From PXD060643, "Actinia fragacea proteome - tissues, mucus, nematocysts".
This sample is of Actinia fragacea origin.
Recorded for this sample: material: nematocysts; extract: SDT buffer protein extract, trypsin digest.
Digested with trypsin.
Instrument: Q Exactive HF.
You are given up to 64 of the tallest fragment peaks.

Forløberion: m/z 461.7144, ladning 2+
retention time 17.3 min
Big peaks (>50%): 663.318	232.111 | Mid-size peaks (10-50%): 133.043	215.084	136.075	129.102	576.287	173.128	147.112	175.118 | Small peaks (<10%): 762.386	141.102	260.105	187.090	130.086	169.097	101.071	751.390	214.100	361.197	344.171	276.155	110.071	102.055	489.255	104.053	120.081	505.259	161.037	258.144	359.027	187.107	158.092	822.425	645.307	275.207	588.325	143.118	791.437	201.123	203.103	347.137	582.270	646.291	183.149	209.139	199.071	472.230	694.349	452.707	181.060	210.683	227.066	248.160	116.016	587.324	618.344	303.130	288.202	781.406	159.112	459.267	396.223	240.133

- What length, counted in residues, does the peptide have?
  Length: 7 residues.

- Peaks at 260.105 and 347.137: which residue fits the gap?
  With a residue mass of 87.032, serine (S) matches the gap of 87.032.

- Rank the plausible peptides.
  C(+57.02)VSSQWR
Certainty: confident

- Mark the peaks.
  175.118 y1, 361.197 y2, 489.255 y3, 576.287 y4, 663.318 y5, 762.386 y6, 260.105 b2, 347.137 b3, 158.092 y1-NH3, 344.171 y2-NH3, 472.230 y3-NH3, 645.307 y5-H2O, 646.291 y5-NH3, 133.043 a1, 232.111 a2, 452.707 prec-H2O++, 159.112 VS-CO internal, 169.097 VS-H2O internal, 187.107 VS internal, 303.130 SSQ internal, 101.071 imm. Q

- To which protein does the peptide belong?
  Prolow-density lipoprotein receptor-related protein 1-like (LOC116293445, A0A6P8HK20, Actinia tenebrosa), residues 654 to 660.

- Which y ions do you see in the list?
  y1, y2, y3, y4, y5 and y6.

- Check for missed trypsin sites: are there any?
  No.